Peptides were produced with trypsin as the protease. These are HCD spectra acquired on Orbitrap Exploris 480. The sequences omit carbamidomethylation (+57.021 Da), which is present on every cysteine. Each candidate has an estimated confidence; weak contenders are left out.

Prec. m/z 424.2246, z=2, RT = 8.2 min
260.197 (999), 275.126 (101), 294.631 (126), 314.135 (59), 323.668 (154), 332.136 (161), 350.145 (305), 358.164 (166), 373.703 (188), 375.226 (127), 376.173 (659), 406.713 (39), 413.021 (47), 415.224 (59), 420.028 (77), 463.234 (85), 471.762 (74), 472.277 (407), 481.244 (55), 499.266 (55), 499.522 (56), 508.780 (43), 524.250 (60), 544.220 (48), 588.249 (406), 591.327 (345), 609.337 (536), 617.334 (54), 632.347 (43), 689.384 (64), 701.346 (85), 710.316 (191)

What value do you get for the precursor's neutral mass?
Neutral mass = 2 × (m/z − 1.00728) = 846.435 Da.

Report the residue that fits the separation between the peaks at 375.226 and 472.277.
Gap of 97.051 observed, consistent with residue mass 97.053 for proline (P).

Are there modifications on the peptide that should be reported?
Nope.

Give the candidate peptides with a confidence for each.
THHPDLK, probability 0.99

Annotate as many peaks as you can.
y2 at 260.197 | y3 at 375.226 | y4 at 472.277 | y5 at 609.337 | y6 2+ at 373.703 | b3 at 376.173 | b5 at 588.249 | b5 2+ at 294.631 | y5-H2O at 591.327 | b3-H2O at 358.164 | prec-H2O 2+ at 415.224 | HH internal at 275.126 | HPD internal at 350.145 | HPDL internal at 463.234